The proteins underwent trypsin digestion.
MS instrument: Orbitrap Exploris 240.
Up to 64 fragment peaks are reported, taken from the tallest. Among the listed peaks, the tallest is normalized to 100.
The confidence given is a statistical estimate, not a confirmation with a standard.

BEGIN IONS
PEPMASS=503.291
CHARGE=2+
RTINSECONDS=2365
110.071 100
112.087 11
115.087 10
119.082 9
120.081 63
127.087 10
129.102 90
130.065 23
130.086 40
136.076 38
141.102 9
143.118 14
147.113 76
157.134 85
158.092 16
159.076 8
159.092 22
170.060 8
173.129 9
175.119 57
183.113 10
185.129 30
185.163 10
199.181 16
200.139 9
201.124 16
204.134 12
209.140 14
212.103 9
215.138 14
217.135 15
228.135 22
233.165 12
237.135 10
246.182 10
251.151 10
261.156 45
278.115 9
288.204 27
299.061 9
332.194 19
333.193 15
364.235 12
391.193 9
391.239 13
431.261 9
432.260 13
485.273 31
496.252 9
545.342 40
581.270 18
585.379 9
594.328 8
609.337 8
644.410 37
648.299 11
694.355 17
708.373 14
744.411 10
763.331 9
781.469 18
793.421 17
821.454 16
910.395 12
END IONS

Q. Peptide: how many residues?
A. The peptide is 9 residues long.

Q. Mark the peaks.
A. {"147.113": "y1 +K", "261.156": "y2 +N", "332.194": "y3 +A", "431.261": "y4 +V", "594.328": "y5 +Y", "708.373": "y6 +N", "821.454": "y7 +L", "185.129": "b2 +AI", "129.102": "y1-H2O", "130.086": "y1-NH3", "157.134": "a2", "136.076": "immonium Y"}

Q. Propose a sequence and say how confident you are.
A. AILNYVANK - almost certain, 99%

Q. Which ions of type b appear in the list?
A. b2.

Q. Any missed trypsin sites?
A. No site was missed.

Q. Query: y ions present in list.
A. y1, y2, y3, y4, y5, y6 and y7.